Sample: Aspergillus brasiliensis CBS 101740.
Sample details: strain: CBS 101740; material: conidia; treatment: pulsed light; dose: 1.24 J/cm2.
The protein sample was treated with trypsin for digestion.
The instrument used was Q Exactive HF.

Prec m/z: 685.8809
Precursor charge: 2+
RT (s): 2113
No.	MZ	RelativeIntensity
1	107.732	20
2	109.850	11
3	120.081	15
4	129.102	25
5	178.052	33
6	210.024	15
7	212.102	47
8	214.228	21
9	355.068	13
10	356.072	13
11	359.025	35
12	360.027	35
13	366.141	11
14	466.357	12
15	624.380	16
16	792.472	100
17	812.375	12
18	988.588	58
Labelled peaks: 624.38 [y6], 792.47 [y8 +PA], 988.59 [y10 +PV], 366.14 [b4-17]
First choice: GNPNPVPAPAPAIR, about even